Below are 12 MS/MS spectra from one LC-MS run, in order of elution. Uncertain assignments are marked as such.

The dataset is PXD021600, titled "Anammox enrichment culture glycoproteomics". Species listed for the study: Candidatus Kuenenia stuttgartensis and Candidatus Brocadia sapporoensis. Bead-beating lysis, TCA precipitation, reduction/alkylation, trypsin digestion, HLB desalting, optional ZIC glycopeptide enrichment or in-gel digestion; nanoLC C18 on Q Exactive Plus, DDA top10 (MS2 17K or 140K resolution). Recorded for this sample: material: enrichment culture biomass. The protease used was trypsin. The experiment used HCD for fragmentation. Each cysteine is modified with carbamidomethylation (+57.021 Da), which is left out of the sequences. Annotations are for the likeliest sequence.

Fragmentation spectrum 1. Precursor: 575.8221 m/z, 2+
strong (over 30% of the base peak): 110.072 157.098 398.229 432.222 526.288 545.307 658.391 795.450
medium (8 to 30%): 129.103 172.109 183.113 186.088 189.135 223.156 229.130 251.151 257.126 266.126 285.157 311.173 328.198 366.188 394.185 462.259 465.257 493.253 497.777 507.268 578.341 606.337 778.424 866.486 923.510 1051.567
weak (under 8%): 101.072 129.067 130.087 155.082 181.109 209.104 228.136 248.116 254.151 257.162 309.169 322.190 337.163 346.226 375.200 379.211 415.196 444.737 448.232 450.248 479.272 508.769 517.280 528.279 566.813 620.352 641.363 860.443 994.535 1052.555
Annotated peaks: 545.307 is y_5, 658.391 is y_6, 795.450 is y_7, 432.222 is y_4, 110.072 is immonium H, 398.229 is y_7++, 157.098 is b_2, 526.288 is y_11++, 251.151 is internal-HL, 189.135 is y_1, 129.103 is a_2, 923.510 is y_9, 257.126 is internal-GAGA, 497.777 is y_10++, 493.253 is b_6, 186.088 is internal-GAG, 465.257 is a_6, 266.126 is internal-GAH, 462.259 is y_9++, 223.156 is internal-HL-CO, 172.109 is y_1-NH3, 1051.567 is y_11, 606.337 is b_7, 285.157 is b_4, 866.486 is y_8, 578.341 is a_7, 778.424 is y_7-NH3, 209.104 is internal-AH, 415.196 is y_4-NH3, 379.211 is internal-GAHL, 375.200 is y_3, 566.813 is parent-H2O++, 528.279 is y_5-NH3, 228.136 is b_3, 129.067 is internal-GA, 337.163 is internal-AGAH, 322.190 is internal-AHL, 257.162 is a_4, 641.363 is y_6-NH3, 517.280 is y_11-H2O++, 101.072 is internal-GA-CO, 181.109 is internal-AH-CO
ID: VGAGAHLLGGER[Methyl] [good]
Molecular formula: C49H83N17O15
Protein: Hydrazine synthase subunit alpha (kuste2861, Q1Q0T2)
Precursor neutral mass: 1149.630 Da

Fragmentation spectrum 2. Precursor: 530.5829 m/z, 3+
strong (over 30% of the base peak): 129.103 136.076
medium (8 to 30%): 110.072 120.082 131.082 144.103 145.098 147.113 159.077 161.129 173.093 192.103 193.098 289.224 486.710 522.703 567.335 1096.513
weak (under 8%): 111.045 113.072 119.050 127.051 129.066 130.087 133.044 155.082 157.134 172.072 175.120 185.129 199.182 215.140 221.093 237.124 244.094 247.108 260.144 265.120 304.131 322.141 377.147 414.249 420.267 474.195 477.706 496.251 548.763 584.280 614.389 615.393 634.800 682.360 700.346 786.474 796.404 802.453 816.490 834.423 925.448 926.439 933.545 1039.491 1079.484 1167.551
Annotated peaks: 136.076 is immonium Y, 129.103 is y_1-H2O, 145.098 is internal-TA-CO, 120.082 is immonium F, 159.077 is b_2, 173.093 is internal-TA, 131.082 is a_2, 289.224 is y_2, 193.098 is internal-GY-CO, 1096.513 is y_9, 567.335 is y_4, 147.113 is y_1, 237.124 is internal-YT-CO, 304.131 is b_3-H2O, 130.087 is y_1-NH3, 322.141 is b_3, 247.108 is internal-YT-H2O, 796.404 is y_6, 682.360 is y_5, 420.267 is y_3, 221.093 is internal-GY, 172.072 is internal-GN, 1167.551 is y_10, 265.120 is internal-YT, 584.280 is y_10++, 925.448 is y_7, 129.066 is internal-AG, 548.763 is y_9++, 1079.484 is y_9-NH3, 634.800 is y_11++, 244.094 is internal-NE, 155.082 is internal-TA-H2O, 377.147 is internal-NDF, 1039.491 is y_8
ID: TGYTAGNENDFMK[Methyl]K [good]
Molecular formula: C68H104N18O24S
Protein: Nitrite oxidoreductase subunit A (narG, Q1PZD8)
Precursor neutral mass: 1588.727 Da

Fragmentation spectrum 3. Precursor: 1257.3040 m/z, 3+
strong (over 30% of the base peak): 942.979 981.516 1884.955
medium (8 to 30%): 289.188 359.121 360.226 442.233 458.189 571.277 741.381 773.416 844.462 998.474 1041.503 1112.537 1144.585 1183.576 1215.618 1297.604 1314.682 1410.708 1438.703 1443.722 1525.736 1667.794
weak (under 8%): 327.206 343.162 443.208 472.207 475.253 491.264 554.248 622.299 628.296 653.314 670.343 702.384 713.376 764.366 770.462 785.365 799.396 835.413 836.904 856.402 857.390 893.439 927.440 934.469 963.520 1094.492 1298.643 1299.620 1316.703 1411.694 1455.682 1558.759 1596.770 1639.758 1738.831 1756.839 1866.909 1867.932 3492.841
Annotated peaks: 360.226 is b_3, 702.384 is b_12++, 963.520 is b_17-NH3++
ID: FVLRPGVWITAYIQQGLYDSAFAHETGRETSTR [speculative] / VIIVDNYDSFTYNLVQQIGAFGEKM[Oxidation]EVFRNDK isolated at M+1 [speculative] / VIIVDNYDSFTYNLVQQIGAFGEKM[Oxidation]EVFRN[Deamidated]DK [speculative]
Precursor neutral mass: 3768.890 Da

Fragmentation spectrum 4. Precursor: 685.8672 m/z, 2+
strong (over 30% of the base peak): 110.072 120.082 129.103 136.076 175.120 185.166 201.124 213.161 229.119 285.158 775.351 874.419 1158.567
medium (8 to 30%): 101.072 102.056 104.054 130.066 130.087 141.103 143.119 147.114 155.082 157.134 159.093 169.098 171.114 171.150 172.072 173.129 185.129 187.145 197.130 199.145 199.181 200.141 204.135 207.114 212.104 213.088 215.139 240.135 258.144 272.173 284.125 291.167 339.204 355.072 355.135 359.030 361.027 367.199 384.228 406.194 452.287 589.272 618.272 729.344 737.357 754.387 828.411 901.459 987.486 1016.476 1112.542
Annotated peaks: 185.166 is a_2, 775.351 is y_6, 874.419 is y_7, 175.120 is y_1, 1158.567 is y_10, 285.158 is internal-IGN, 213.161 is b_2, 367.199 is b_4-NH3, 384.228 is b_4, 589.272 is y_5, 159.093 is immonium W, 101.072 is immonium Q
ID: VIGNLVWS[Formyl]NQGR [good]
Molecular formula: C60H95N19O18
Precursor neutral mass: 1369.720 Da

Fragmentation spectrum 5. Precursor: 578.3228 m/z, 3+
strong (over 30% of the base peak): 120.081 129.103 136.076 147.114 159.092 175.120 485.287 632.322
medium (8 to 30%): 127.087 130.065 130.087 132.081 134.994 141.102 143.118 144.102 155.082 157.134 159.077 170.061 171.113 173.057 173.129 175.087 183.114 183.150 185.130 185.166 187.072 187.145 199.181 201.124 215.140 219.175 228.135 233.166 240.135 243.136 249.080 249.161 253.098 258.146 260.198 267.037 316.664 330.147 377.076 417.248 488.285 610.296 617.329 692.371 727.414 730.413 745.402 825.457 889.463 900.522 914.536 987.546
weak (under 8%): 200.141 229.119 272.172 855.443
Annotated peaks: 129.103 is y_1-H2O, 485.287 is b_4, 632.322 is b_5, 147.114 is y_1, 130.087 is y_1-NH3, 316.664 is b_5++, 730.413 is y_6, 617.329 is y_5, 127.087 is b_2-NH3++, 889.463 is b_8, 745.402 is b_6, 260.198 is y_2, 488.285 is y_4, 258.146 is internal-LSG, 900.522 is y_8, 240.135 is internal-LSG-H2O, 987.546 is y_9, 825.457 is b_8-CH4SO
ID: RLTNM[Oxidation]LSGILENNLK isolated at M+1 [firm]
Molecular formula: C73H130N22O24S
Precursor neutral mass: 1731.947 Da (M+1 peak)

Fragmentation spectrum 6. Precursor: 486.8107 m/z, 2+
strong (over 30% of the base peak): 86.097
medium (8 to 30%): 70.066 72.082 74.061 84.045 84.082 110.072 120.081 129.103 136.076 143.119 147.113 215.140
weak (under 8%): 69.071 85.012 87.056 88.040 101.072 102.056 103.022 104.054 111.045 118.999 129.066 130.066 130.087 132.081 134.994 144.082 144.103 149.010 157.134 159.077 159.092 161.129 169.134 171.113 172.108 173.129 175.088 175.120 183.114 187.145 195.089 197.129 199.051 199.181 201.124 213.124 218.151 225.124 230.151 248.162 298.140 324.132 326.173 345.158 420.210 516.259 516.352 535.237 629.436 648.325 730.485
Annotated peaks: 86.097 is immonium L/I, 215.140 is a_2, 74.061 is immonium T, 84.045 is immonium E-H2O, 516.352 is y_4, 730.485 is y_6, 102.056 is a_1, 172.108 is y_1-NH3, 629.436 is y_5, 326.173 is b_3-H2O, 225.124 is b_2-H2O
ID: EITLTLLR[Methyl] [speculative]
Precursor neutral mass: 971.607 Da

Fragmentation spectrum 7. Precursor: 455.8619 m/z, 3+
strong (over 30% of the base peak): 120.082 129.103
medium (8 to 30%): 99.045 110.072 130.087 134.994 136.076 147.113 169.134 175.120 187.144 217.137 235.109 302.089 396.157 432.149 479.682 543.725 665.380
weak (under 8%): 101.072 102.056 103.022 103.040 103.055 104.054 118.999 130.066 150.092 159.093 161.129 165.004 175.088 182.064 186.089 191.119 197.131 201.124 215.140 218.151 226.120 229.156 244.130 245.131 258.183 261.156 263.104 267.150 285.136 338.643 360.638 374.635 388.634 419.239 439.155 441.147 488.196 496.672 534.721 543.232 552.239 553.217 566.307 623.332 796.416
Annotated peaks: none made
ID: none found
Precursor neutral mass: 1364.564 Da

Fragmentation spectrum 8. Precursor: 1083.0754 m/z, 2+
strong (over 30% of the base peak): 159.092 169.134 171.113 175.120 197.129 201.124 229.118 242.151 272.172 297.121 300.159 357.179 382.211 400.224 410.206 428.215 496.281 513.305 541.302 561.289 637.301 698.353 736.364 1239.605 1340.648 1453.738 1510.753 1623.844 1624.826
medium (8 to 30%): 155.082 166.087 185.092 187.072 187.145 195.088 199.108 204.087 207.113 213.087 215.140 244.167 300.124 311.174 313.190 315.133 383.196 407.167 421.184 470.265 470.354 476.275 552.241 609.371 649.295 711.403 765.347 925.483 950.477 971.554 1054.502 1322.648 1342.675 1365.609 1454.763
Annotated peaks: 1510.753 is y_14, 698.353 is y_6, 428.215 is b_5, 242.151 is b_3, 1340.648 is y_12, 1623.844 is y_15, 1239.605 is y_11, 357.179 is internal-ENI, 561.289 is y_5, 410.206 is b_5-H2O, 300.159 is internal-LAD, 513.305 is a_6, 541.302 is b_6, 1453.738 is y_13, 297.121 is internal-GQE-H2O, 925.483 is y_8, 313.190 is b_4, 315.133 is internal-GQE, 711.403 is b_8, 1322.648 is y_12-H2O
ID: AGLADILGLTGQENIHGEEVK isolated at M+1 [firm]
Molecular formula: C93H154N26O33
Protein: Fructose-1,6-bisphosphatase class 1 (fbp, Q1PYS0)
Precursor neutral mass: 2164.136 Da (M+1 peak)

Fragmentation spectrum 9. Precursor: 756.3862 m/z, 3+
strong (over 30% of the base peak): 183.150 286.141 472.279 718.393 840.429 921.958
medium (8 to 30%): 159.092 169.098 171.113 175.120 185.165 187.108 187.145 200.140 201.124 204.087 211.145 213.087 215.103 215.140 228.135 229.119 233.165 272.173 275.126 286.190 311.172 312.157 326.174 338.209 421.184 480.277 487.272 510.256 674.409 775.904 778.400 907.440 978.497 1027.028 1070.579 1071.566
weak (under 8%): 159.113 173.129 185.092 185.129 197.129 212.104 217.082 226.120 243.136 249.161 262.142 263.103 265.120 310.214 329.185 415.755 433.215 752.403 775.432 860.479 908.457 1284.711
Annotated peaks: 921.958 is y_14++, 718.393 is y_11++, 840.429 is y_13++, 175.120 is y_1, 775.904 is y_12++, 978.497 is y_15++, 1027.028 is y_16++, 1071.566 is y_8-NH3, 326.174 is internal-DPI, 312.157 is b_3, 480.277 is y_7++, 1070.579 is y_8-H2O, 215.103 is b_2, 187.108 is a_2, 415.755 is y_6++
ID: VDPIYEDFSLEER[Methyl]PIQFR [tentative]
Precursor neutral mass: 2266.137 Da

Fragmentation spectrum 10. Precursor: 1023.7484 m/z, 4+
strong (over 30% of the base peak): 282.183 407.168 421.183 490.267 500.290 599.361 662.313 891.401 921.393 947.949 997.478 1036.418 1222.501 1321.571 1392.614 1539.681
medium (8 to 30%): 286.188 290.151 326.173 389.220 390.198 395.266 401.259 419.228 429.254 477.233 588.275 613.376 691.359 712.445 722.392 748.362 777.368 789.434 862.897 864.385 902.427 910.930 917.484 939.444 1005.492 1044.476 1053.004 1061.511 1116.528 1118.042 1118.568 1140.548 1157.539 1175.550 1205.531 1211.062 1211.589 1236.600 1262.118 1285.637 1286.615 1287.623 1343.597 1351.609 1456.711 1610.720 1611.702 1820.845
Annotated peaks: 947.949 is y_15-NH3++, 1044.476 is y_8, 1211.589 is b_10-NH3, 1456.711 is b_12, 1005.492 is b_17++, 902.427 is b_7
ID: LFFEIHDPTQIN[Deamidated]RQGPDIGYQYRSAVFYNSEEQK isolated at M+1 [tentative] / LFFEIHDPTQ[Deamidated]INRQGPDIGYQYRSAVFYNSEEQK isolated at M+1 [speculative]
Precursor neutral mass: 4090.964 Da (M+1 peak)

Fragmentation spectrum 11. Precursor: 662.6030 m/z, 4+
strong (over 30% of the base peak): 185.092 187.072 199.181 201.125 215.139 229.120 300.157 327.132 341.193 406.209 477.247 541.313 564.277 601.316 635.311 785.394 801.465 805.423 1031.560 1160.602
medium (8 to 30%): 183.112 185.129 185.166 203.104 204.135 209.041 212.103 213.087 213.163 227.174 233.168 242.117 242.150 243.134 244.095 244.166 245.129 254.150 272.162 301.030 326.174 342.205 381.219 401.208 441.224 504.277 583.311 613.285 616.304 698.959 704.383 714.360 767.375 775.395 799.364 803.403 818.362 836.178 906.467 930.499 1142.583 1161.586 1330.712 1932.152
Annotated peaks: 341.193 is y_3, 1031.560 is y_9, 541.313 is y_5, 1160.602 is y_10, 801.465 is y_7, 185.092 is b_2-H2O, 300.157 is internal-EGL, 785.394 is b_8-H2O, 601.316 is b_6, 583.311 is b_6-H2O, 930.499 is y_8, 203.104 is b_2, 204.135 is y_2, 1330.712 is y_12, 714.360 is b_7-H2O, 342.205 is internal-ILD, 1142.583 is y_10-H2O, 272.162 is internal-TGL, 803.403 is b_8, 401.208 is internal-TEGL, 254.150 is internal-TGL-H2O
ID: TTEGLVMAILDATGLETEFISLHGK isolated at M+1 [good]
Molecular formula: C117H192N28O39S
Protein: NADPH-dependent FMN reductase-like domain-containing protein (kustc0961, Q1PWU6)
Precursor neutral mass: 2646.383 Da (M+1 peak)

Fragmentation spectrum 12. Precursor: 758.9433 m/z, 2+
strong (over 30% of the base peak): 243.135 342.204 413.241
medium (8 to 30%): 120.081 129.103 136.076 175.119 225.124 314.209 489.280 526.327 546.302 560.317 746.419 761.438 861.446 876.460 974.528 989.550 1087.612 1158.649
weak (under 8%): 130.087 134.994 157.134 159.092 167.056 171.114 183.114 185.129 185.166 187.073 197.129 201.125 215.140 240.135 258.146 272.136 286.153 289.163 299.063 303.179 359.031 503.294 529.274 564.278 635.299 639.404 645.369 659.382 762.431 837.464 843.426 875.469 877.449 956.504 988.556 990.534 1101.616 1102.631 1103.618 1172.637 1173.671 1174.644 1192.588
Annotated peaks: 413.241 is y_4-NH3, 1087.612 is b_9, 129.103 is y_1-H2O, 120.081 is immonium F, 215.140 is b_2, 875.469 is b_7, 988.556 is b_8, 1174.644 is b_10, 130.087 is y_1-NH3, 197.129 is b_2-H2O
ID: TLR[Methyl]EVDFIVSVPK [speculative] / TLRE[Methyl]VDFIVSVPK [speculative]
The peaks do not settle the modification site.
Precursor neutral mass: 1515.872 Da